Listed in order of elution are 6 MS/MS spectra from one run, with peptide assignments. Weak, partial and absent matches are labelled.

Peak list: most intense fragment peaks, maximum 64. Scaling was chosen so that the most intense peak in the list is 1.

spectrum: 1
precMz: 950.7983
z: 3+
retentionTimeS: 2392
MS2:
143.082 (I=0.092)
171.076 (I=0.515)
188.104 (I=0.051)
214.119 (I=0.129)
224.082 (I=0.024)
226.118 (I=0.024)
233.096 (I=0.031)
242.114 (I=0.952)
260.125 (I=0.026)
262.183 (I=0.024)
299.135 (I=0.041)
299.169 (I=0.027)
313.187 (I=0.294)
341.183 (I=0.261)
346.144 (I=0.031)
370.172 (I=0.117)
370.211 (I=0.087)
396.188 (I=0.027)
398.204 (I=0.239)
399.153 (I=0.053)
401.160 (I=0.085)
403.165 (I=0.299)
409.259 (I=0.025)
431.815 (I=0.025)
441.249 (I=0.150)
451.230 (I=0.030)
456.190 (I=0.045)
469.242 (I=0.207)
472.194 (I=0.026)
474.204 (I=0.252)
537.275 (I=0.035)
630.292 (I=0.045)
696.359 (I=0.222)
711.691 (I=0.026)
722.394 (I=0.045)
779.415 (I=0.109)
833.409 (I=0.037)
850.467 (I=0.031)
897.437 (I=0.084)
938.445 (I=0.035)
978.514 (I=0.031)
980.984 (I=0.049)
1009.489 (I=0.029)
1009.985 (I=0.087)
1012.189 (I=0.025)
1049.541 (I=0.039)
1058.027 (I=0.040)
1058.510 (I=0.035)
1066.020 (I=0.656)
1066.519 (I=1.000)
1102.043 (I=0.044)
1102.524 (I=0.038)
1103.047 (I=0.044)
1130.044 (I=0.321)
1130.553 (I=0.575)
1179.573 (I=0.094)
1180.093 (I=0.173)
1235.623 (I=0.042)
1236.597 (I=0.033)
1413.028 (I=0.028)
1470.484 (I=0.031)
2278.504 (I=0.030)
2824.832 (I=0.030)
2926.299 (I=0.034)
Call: no peptide assigned

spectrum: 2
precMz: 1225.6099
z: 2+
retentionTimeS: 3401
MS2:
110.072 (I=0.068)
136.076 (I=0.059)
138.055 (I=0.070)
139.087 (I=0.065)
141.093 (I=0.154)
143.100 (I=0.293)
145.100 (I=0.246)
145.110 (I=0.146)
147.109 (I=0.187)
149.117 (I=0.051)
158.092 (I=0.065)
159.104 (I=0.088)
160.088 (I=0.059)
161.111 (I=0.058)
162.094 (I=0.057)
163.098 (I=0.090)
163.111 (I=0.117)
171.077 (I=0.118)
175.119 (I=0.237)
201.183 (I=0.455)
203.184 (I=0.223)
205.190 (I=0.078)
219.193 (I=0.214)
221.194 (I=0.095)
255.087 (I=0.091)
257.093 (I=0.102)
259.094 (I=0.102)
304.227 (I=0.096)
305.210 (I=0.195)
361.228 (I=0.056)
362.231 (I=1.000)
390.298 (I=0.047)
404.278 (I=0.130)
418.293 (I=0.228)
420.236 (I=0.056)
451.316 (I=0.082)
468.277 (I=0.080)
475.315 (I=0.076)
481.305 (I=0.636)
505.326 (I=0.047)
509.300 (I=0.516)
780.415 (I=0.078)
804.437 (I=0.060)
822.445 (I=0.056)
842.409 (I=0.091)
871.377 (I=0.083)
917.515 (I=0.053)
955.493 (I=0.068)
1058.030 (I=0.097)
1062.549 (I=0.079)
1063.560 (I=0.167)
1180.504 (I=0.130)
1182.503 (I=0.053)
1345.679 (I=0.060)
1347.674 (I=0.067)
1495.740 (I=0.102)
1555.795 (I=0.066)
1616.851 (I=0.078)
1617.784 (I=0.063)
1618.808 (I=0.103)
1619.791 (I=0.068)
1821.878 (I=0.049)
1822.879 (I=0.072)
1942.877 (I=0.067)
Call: [+304.2054]-YESSALPSGQLTSLSEYASR, probability 0.55
Ion assignments:
mz,ion
175.119,y_1
1495.740,y_14
468.277,b_1
842.409,b_5
955.493,b_6
158.092,y_1-NH3
136.076,Imm-Y
305.210,cleaved tag

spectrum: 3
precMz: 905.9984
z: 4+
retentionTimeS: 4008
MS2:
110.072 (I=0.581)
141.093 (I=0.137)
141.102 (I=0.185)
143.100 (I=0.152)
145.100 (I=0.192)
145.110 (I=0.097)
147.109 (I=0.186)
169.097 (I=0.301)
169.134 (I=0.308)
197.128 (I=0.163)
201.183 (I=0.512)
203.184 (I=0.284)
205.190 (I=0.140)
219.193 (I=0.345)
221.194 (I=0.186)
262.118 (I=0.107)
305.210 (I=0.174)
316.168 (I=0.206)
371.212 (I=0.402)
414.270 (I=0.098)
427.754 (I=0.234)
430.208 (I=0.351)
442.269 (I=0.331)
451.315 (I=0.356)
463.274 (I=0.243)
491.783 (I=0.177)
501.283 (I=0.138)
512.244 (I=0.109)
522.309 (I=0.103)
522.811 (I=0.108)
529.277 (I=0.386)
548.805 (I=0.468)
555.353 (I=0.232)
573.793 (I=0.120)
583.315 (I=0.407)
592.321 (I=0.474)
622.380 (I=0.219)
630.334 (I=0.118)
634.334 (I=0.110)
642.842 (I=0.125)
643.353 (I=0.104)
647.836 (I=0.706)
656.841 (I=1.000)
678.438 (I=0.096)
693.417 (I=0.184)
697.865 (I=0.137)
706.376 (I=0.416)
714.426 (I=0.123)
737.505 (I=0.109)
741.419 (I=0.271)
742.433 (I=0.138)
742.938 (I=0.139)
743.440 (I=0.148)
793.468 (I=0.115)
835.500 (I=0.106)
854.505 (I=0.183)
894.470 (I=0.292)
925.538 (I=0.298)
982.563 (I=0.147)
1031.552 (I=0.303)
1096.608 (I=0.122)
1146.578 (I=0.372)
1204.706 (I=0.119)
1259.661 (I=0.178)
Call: no confident match

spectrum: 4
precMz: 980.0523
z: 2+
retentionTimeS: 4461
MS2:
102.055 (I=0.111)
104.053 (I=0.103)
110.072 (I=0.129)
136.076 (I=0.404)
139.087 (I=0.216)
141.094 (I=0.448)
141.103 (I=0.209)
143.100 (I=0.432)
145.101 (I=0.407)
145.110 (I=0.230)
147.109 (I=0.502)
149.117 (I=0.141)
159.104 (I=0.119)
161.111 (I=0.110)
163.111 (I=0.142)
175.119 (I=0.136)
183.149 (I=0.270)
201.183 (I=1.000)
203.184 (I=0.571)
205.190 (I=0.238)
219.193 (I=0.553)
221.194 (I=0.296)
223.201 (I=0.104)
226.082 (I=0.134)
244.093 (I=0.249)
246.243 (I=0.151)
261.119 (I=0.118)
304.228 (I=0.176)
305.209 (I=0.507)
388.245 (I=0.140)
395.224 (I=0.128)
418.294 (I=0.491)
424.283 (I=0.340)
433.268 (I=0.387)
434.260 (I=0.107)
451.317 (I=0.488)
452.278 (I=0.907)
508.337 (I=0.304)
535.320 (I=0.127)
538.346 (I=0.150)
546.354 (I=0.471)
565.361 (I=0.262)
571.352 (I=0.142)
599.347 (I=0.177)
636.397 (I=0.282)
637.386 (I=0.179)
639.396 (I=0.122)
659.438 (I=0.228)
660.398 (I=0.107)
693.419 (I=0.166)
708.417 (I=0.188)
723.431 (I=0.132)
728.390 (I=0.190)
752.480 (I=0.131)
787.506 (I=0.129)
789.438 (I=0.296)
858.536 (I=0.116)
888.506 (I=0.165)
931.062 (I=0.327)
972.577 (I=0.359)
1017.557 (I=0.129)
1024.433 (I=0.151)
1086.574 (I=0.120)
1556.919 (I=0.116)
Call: none found

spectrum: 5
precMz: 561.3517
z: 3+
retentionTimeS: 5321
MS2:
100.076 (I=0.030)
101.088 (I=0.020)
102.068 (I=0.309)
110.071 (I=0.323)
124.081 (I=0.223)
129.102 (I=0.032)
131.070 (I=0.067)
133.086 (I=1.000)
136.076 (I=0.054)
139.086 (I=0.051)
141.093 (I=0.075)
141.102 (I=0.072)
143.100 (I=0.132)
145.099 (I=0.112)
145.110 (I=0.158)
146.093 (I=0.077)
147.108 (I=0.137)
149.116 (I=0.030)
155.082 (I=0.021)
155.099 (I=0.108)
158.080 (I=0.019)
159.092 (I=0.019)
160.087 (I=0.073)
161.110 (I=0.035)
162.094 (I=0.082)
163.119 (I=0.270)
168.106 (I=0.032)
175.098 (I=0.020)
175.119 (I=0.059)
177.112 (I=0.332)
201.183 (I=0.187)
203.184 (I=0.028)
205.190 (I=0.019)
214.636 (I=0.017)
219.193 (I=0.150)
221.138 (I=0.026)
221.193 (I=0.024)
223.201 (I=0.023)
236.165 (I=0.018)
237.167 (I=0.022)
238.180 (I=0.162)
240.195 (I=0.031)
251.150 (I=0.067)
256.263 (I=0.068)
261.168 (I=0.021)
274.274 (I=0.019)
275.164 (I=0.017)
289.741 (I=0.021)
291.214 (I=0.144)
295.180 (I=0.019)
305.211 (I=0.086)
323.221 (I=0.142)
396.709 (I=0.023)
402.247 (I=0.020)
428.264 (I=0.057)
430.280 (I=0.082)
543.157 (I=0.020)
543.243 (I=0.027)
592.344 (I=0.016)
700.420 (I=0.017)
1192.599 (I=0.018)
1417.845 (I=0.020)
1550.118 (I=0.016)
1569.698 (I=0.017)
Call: no peptide assigned

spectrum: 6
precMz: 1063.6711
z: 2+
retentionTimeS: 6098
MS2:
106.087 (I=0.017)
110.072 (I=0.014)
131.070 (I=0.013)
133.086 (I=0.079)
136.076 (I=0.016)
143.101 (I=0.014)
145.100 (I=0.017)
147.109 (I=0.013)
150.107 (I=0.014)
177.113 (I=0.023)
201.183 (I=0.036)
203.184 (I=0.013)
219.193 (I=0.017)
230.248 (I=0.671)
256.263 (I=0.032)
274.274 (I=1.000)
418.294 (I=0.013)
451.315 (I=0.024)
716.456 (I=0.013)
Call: no reliable match

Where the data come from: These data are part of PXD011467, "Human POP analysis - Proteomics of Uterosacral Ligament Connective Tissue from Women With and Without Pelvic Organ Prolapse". The sample derives from Homo sapiens. Recorded for this sample: material: uterosacral ligament connective tissue. For digestion, trypsin was used. Acquired on Q Exactive.